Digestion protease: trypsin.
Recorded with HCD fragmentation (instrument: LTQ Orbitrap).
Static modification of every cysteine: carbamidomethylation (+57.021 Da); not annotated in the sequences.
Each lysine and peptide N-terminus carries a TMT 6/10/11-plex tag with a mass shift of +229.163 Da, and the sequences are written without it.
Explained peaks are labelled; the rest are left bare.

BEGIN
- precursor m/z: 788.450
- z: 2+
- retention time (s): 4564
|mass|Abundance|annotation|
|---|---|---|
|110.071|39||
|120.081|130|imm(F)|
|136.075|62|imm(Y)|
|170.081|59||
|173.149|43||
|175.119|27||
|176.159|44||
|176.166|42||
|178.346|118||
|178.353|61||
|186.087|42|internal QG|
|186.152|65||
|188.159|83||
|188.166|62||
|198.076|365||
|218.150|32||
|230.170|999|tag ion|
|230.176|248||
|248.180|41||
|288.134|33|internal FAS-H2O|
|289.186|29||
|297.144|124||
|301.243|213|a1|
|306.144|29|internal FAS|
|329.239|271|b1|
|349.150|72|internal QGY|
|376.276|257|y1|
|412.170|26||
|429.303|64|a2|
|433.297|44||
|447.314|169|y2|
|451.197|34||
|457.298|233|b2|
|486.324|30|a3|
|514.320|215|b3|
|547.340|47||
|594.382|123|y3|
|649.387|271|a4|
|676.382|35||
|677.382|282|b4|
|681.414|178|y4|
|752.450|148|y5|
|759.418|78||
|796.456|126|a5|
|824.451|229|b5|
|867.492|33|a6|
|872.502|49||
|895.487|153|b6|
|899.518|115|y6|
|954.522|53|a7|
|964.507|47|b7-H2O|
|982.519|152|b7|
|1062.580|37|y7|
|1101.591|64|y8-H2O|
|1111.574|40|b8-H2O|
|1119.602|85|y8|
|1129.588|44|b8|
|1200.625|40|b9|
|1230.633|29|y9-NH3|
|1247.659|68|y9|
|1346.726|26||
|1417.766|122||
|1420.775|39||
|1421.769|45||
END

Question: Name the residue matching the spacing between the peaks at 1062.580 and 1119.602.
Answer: With a residue mass of 57.021, glycine (G) matches the gap of 57.022.

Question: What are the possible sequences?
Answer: VQGYFASFAK (99%)